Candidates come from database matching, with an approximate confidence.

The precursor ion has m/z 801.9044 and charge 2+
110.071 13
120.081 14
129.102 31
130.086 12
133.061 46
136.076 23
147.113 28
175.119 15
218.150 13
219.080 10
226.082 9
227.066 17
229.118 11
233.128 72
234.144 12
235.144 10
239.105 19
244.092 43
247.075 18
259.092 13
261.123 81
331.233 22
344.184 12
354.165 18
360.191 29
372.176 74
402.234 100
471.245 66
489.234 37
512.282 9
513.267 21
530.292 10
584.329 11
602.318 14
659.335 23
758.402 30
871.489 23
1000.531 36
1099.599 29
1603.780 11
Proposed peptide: DQPYVEIVEQPASK
Posterior probability: 0.99
Not ruled out: none close
PTMs: none | Molecular formula: C71H111N17O25 | Monoisotopic mass: 1601.7937 Da | Matched intensity: 56% | Precursor neutral mass: 1601.794 Da | Order not fixed by the main ion series: D1-Q2, P3-Y4, P11-A12
Identified fragments:
| m/z | ion |
|---|---|
| 129.102 | y1-H2O |
| 130.086 | y1-NH3 |
| 136.076 | Imm-Y |
| 147.113 | y1 |
| 226.082 | b2-H2O |
| 227.066 | b2-NH3 |
| 234.144 | y2 |
| 244.092 | b2 |
| 360.191 | int PYV |
| 402.234 | y4 |
| 471.245 | int EIVE |
| 489.234 | int PYVE |
| 512.282 | y5-H2O |
| 513.267 | y5-NH3 |
| 530.292 | y5 |
| 602.318 | int PYVEI |
| 659.335 | y6 |
| 758.402 | y7 |
| 871.489 | y8 |
| 1000.531 | y9 |
| 1099.599 | y10 |

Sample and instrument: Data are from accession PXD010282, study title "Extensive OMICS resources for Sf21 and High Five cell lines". Organisms in this study: Spodoptera frugiperda and Trichoplusia ni. Digestion was done with trypsin. Note that fragments of known charge are reported as if singly charged.